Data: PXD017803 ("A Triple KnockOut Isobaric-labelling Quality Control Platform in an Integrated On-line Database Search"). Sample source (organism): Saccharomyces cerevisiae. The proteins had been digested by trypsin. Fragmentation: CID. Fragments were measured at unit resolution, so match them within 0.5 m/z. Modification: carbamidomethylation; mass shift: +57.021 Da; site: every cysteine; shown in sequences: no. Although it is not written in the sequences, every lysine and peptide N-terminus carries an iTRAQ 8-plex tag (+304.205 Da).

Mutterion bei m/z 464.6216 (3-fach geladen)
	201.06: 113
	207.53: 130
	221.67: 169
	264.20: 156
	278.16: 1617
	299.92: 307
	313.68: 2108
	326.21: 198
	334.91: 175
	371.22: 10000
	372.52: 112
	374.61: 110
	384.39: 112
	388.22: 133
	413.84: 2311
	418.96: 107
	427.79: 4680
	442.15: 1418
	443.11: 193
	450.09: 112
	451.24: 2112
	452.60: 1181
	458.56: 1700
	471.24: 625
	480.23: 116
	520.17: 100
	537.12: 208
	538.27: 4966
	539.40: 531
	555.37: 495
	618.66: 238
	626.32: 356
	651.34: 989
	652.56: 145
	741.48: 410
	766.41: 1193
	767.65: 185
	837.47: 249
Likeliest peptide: HLADLSK
Assignment confidence: near certain
Could also be: none close
Precursor error: +2.6 ppm | Intensity explained: 84% | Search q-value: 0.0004 | Measured neutral mass: 1390.843 Da | Residues the ladder does not order: none
Ion assignments:
mz,ion
451.24,y1
538.27,y2
651.34,y3
766.41,y4
837.47,y5
442.15,b1
555.37,b2
278.16,b2(2+)
626.32,b3
313.68,b3(2+)
741.48,b4
371.22,b4(2+)
427.79,b5(2+)
471.24,b6(2+)
458.56,p-18(3+)
443.11,b1 isotope
539.40,y2 isotope